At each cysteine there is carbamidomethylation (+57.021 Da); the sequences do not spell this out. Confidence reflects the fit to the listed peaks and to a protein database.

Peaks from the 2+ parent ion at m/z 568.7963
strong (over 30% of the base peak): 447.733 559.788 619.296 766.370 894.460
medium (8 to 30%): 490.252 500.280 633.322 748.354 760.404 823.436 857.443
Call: EIKFELDDK
Estimated probability: 99%
PTMs: none
Calculated mass: 1135.5761 Da
Error: +1.7 ppm
Intensity explained: 85%
Bond coverage: 4 of 8
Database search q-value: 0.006
Neutral mass: 1135.578 Da
Fragment matches:
| m/z | ion |
|---|---|
| 447.733 | y_7^2+ |
| 490.252 | y_4 |
| 559.788 | p-H2O^2+ |
| 619.296 | y_5 |
| 748.354 | y_6-H2O |
| 766.370 | y_6 |
| 857.443 | b_7-H2O |
| 894.460 | y_7 |

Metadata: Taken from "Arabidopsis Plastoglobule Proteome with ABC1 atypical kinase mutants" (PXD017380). In terms of species, the sample is from Arabidopsis thaliana. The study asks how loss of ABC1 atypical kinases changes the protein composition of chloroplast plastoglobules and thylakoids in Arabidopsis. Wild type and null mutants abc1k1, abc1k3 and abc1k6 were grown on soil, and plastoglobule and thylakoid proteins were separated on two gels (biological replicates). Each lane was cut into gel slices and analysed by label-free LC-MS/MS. Digestion enzyme: trypsin. Note that the instrument was Q Exactive.